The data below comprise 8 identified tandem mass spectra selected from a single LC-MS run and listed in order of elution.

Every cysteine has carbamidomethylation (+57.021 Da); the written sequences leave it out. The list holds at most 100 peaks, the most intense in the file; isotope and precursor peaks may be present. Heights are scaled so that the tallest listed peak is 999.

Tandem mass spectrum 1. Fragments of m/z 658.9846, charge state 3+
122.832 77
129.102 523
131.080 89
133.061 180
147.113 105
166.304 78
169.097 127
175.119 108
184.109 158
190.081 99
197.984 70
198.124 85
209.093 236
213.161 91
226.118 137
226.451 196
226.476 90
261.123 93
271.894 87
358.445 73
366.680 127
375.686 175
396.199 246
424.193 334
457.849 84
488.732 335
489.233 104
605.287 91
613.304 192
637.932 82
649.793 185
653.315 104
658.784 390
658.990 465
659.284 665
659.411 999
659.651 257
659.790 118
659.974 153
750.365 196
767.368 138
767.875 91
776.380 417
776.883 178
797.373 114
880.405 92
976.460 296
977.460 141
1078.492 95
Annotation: y1 +R = 175.119, y5 = 613.304, y6 +H = 750.365, y6^2 = 375.686, y8 +PE = 976.460, y8^2 = 488.732, y13^2 = 776.380, b5 = 424.193, y6-H2O^2 = 366.680, y13-H2O^2 = 767.368, a2 = 131.080, a5 = 396.199, internal PY = 261.123, y8^2 M+1 = 489.233, y13-H2O^2 M+1 = 767.875, y13^2 M+1 = 776.883, y8 M+1 = 977.460
Possible sequences:
#1 SAGAHPYLTTPEHTEHAR	90%
Elemental formula: C85H127N27O28 | Precursor error: -1.2 ppm

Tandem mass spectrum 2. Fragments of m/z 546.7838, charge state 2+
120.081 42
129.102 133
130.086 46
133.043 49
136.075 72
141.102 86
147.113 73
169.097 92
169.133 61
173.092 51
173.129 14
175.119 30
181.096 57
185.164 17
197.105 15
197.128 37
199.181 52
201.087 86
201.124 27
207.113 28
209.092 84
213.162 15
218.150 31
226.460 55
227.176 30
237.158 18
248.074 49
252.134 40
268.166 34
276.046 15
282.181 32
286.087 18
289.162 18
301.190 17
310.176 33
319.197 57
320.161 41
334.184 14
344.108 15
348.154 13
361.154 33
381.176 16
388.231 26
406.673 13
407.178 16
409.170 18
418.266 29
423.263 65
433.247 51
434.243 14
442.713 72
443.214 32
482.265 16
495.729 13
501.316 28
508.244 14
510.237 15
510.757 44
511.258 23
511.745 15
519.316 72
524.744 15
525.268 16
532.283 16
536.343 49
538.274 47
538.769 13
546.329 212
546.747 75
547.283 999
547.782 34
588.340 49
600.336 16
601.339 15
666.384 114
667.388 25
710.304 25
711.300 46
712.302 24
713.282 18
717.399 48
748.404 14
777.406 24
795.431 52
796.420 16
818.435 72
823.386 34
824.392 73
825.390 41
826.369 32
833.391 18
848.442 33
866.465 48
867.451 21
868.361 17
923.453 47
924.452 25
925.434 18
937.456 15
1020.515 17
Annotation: y1 +K = 147.113, y2 +A = 218.150, y3 +T = 319.197, y4 +V = 418.266, y5 +T = 519.316, y6 +F = 666.384, y7 +E = 795.431, y8 +A = 866.465, y9^2 +P = 482.265, y1-H2O = 129.102, y1-NH3 = 130.086, y2-NH3 = 201.124, y3-H2O = 301.190, y7-H2O = 777.406, y8-H2O = 848.442, b2-H2O = 209.092, b4-H2O = 409.170, precursor-NH3^2 = 538.274, internal AEF = 348.154, imm. F = 120.081, y6 M+1 = 667.388
Possible sequences:
#1 EPAEFTVTAK	99%
Elemental formula: C49H77N11O17 | Precursor error: +2.9 ppm

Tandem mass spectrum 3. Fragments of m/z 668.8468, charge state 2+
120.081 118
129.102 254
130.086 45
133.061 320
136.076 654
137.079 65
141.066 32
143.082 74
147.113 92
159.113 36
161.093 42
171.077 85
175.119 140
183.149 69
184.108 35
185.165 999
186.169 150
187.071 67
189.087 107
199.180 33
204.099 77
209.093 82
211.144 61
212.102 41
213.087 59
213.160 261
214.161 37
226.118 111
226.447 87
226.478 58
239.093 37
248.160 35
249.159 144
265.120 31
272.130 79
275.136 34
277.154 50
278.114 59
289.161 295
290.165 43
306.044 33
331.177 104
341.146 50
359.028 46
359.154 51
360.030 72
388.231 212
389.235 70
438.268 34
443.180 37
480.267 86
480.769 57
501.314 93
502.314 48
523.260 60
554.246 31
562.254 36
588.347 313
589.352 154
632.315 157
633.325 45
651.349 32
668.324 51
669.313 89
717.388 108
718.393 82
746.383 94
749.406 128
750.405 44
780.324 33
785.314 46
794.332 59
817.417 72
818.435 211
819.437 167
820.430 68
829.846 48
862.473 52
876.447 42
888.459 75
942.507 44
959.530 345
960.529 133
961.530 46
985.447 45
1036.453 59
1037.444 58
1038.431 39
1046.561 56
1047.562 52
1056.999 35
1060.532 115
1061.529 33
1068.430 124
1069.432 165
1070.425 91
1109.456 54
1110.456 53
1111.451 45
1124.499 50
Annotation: y1 +K = 147.113, y2 +T = 248.160, y6 = 746.383, y7 +A = 817.417, y8 +A = 888.459, y10 +TA = 1060.532, b2 +YL = 277.154, y1-H2O = 129.102, y1-NH3 = 130.086, a2 = 249.159, imm. Y = 136.076, imm. Y M+1 = 137.079, y10 M+1 = 1061.529
Possible sequences:
#1 YLTAAAPQSWTK	98%
Elemental formula: C62H93N15O18 | Precursor error: -2.4 ppm

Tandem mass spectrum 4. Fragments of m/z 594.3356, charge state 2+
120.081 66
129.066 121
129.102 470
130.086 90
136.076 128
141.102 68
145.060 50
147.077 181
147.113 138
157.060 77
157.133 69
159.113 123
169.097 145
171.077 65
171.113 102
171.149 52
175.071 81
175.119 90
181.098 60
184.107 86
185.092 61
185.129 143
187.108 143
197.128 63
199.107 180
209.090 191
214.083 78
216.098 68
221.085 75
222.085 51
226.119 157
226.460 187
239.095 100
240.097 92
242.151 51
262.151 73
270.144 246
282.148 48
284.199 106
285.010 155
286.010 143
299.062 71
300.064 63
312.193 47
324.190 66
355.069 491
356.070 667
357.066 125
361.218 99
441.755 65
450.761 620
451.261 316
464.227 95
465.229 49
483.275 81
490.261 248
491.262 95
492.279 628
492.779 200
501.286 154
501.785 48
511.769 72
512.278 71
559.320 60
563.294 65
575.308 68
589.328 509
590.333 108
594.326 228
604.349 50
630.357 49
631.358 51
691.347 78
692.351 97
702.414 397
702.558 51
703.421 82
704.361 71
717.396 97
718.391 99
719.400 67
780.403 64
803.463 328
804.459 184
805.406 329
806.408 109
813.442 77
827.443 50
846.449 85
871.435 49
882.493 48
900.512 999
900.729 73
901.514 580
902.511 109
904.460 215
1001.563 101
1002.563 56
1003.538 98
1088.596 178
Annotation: y1 +R = 175.119, y5 = 575.308, y6 +E = 704.361, y7 +T = 805.406, y8 +V = 904.460, y9 +V = 1003.538, b2 +LA = 185.129, b3 +V = 284.199, a2 = 157.133, y7 M+1 = 806.408
Possible sequences:
#1 LAVVTEETLGR	90%
Elemental formula: C51H90N14O18 | Precursor error: +0.8 ppm

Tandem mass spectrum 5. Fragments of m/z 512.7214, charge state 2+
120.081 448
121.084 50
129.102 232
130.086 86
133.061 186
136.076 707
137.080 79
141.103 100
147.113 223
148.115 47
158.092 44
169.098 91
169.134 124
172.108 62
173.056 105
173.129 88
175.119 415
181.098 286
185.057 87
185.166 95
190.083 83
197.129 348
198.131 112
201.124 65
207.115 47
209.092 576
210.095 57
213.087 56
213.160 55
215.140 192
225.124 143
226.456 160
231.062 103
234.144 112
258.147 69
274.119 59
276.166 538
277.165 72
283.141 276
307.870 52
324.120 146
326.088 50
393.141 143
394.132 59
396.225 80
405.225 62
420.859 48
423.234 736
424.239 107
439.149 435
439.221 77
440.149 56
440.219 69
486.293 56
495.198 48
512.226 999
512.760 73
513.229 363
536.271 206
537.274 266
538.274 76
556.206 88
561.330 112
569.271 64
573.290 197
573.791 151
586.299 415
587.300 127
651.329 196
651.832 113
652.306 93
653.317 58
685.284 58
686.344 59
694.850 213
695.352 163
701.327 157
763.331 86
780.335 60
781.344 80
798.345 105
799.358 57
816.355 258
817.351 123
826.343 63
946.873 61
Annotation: y1 +R = 175.119, y2 +T = 276.166, y3 +F = 423.234, y4 +Y = 586.299, y5 +D = 701.327, y6 +D = 816.355, b2 +(-17.03)-QP = 209.092, b3 +D = 324.120, b4 +D = 439.149, y1-NH3 = 158.092, y3-H2O = 405.225, y4-NH3 = 569.271, y6-H2O = 798.345, a2 = 181.098, internal PD = 213.087, internal DD = 231.062, imm. F = 120.081, imm. Y = 136.076, imm. F M+1 = 121.084, imm. Y M+1 = 137.080, b2 M+1 = 210.095, y3 M+1 = 424.239, b4 M+1 = 440.149, y4 M+1 = 587.300, y6 M+1 = 817.351
Possible sequences:
#1 (-17.03)-QPDDYFTR	99%
Elemental formula: C46H61N11O16 | Precursor error: -1.5 ppm

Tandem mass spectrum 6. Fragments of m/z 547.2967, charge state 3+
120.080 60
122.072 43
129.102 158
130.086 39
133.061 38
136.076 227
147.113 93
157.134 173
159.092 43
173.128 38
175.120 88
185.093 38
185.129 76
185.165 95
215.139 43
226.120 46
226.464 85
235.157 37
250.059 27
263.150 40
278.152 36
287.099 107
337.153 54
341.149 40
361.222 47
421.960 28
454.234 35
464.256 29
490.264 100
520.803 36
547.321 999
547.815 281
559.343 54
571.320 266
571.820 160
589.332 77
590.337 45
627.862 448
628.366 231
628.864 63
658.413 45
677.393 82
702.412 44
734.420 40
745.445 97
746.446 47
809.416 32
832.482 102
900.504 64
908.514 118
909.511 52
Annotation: y1 +R = 175.120, y7^2 = 464.256, y8^2 +L = 520.803, y9^2 +T = 571.320, y10^2 +L = 627.862, y11^2 +V = 677.393, y12^2 +N = 734.420, b3 +DGN = 287.099, y9^2 M+1 = 571.820, y10^2 M+1 = 628.366, y10^2 M+2 = 628.864
Possible sequences:
#1 DGNVLTLELQRPER	99%
Elemental formula: C69H118N22O24 | Precursor error: -0.4 ppm

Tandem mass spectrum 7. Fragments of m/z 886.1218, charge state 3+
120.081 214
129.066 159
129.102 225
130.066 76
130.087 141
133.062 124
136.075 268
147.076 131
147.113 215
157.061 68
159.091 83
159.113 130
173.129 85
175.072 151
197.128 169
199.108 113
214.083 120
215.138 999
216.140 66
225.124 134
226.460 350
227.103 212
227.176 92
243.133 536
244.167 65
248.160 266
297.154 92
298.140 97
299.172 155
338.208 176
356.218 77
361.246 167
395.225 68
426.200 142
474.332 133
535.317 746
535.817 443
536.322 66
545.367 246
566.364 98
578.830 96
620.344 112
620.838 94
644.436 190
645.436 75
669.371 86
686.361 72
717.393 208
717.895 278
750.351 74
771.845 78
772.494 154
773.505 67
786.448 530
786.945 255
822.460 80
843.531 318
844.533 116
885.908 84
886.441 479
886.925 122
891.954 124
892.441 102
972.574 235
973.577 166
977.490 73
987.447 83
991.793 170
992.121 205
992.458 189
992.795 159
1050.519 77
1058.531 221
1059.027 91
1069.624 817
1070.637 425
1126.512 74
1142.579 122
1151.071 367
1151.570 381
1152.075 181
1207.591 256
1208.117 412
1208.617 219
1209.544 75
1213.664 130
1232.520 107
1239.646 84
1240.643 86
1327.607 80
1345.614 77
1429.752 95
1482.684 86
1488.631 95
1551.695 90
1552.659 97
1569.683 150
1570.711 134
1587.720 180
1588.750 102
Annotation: y1 +K = 147.113, y2 +T = 248.160, y3 +L = 361.246, y4 +L = 474.332, y5 +A = 545.367, y6 +V = 644.436, y7 +Q = 772.494, y8 +A = 843.531, y9 +E = 972.574, y10 +P = 1069.624, y10^2 = 535.317, y11^2 +S = 578.830, y12 +G = 1213.664, y14 +DT = 1429.752, y17^2 +HDT = 891.954, y20^2 +YGL = 1058.531, y22^2 +GQ = 1151.071, b2 +EI = 243.133, b3 +L = 356.218, b15 = 1587.720, y1-H2O = 129.102, y1-NH3 = 130.087, b2-H2O = 225.124, b3-H2O = 338.208, b4-H2O = 395.225, b6-H2O = 686.361, b14-H2O = 1482.684, b15-NH3 = 1570.711, a2 = 215.138, internal PE-CO = 199.108, internal PE = 227.103, internal IL = 227.176, internal PEA = 298.140, internal LGQ = 299.172, internal PEAQ = 426.200, imm. Y = 136.075, a2 M+1 = 216.140, y10^2 M+1 = 535.817, y10^2 M+2 = 536.322, y6 M+1 = 645.436, y8 M+1 = 844.533, y9 M+1 = 973.577, y20^2 M+1 = 1059.027, y22^2 M+1 = 1151.570, y22^2 M+2 = 1152.075
Possible sequences:
#1 EILGQYGLHDTDTGSPEAQVALLTK	99%
Elemental formula: C116H186N30O41 | Precursor error: +1.7 ppm

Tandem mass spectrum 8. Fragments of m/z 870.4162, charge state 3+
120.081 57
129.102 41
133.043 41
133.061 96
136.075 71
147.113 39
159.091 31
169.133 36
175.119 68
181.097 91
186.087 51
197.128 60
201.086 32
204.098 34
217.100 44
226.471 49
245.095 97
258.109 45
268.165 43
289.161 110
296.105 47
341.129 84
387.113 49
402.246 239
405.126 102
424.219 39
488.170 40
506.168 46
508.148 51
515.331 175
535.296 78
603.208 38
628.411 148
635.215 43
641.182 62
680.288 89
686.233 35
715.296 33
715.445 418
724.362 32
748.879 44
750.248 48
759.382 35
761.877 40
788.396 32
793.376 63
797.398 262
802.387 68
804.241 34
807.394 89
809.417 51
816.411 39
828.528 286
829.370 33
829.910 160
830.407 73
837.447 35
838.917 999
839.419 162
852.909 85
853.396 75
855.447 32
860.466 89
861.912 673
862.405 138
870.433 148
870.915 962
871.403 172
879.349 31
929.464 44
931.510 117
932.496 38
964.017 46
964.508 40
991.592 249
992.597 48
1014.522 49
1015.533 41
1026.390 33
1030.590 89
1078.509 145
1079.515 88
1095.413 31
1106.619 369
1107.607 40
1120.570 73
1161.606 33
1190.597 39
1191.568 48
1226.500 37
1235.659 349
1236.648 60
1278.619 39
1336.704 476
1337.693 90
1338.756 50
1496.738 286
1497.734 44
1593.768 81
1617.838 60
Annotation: y1 +K = 147.113, y8 = 860.466, y9 +A = 931.510, y10 +V = 1030.590, y11 +M = 1161.606, b9 = 829.370, a2 = 129.102, imm. F = 120.081
Possible sequences:
#1 GVGATENAEGFGTEQMVADTAALIEK	90%
Elemental formula: C110H177N29O42S | Precursor error: -2.3 ppm
Likely also present: M(+15.99)PCTEDYLSLILNR (2+, m/z 870.92): y1 = 175.119, b2 = 245.095, y2 = 289.161, y3 = 402.246, b3 = 405.126, y4 = 515.331, y5 = 628.411, b5 = 635.215, y6 = 715.445, b6 = 750.248, y7 = 828.528, y8 = 991.592, b8 = 1026.390, y9 = 1106.619, b10 = 1226.500, y10 = 1235.659, y11 = 1336.704, y12 = 1496.738

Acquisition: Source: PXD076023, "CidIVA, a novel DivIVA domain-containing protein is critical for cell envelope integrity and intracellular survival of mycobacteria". FLAG immunoprecipitation from cell lysates; reduction with TCEP, alkylation with iodoacetamide, trypsin digestion 16 h at 37 °C, C18 cleanup; LC-MS/MS on Orbitrap, Proteome Discoverer results. Conditions of this sample: organism: Mycobacterium smegmatis; material: cell lysate immunoprecipitate; treatment: anti-FLAG pull-down; time: 12 h growth. The enzyme used for digestion was trypsin. MS2 spectra: HCD, acquired on orbitrap.